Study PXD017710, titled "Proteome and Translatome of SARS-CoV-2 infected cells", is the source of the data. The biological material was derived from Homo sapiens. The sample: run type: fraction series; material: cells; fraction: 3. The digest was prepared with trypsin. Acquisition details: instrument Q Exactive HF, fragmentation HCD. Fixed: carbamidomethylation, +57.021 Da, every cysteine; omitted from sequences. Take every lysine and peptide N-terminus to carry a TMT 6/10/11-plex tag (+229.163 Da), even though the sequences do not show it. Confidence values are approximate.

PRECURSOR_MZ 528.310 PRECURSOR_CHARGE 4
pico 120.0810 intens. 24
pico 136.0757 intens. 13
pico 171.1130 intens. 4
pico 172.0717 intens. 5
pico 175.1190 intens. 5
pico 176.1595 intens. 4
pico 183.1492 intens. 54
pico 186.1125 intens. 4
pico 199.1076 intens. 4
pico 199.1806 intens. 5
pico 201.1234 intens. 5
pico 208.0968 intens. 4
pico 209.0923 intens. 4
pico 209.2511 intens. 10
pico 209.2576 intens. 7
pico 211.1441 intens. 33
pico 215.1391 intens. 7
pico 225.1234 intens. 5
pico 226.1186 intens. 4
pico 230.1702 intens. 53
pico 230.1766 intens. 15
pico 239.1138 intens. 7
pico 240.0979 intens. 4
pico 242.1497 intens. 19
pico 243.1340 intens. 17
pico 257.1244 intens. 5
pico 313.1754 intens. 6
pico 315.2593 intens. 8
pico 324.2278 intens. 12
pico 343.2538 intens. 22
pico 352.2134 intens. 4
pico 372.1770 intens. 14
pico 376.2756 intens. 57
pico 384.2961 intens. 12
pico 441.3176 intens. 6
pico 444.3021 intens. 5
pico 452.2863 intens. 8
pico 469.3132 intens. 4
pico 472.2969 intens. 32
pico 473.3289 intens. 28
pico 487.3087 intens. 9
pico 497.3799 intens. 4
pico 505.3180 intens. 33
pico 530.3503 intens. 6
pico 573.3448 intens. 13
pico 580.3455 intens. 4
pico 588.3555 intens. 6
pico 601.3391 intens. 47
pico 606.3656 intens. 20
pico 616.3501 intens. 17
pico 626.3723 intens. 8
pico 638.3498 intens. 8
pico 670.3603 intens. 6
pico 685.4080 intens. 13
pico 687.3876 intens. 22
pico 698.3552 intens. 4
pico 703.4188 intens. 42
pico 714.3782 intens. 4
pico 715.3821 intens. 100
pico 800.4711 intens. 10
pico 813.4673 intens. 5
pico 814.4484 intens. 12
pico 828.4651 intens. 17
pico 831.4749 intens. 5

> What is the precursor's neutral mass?
First m/z − 1.00728, then × 4: 2109.211 Da.

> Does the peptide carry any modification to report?
Negative.

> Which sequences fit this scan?
LEENLPILQQPTEK (firm)

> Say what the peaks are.
| m/z | ion |
|---|---|
| 171.1130 | internal PT-CO |
| 183.1492 | internal LP-CO |
| 199.1076 | internal PT |
| 211.1441 | internal LP |
| 226.1186 | internal QP |
| 230.1702 | cleaved tag |
| 242.1497 | internal LQ |
| 257.1244 | internal QQ |
| 315.2593 | a1 |
| 324.2278 | internal LPI |
| 343.2538 | b1 |
| 352.2134 | y4++ |
| 376.2756 | y1 |
| 444.3021 | a2 |
| 452.2863 | internal PILQ |
| 472.2969 | b2 |
| 487.3087 | y2-H2O |
| 505.3180 | y2 |
| 573.3448 | a3 |
| 580.3455 | internal PILQQ |
| 588.3555 | y3-H2O |
| 601.3391 | b3 |
| 606.3656 | y3 |
| 685.4080 | y4-H2O |
| 687.3876 | a4 |
| 698.3552 | b4-NH3 |
| 703.4188 | y4 |
| 715.3821 | b4 |
| 800.4711 | a5 |
| 813.4673 | y5-H2O |
| 814.4484 | y5-NH3 |
| 828.4651 | b5 |
| 831.4749 | y5 |

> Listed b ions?
b1, b2, b3, b4 and b5.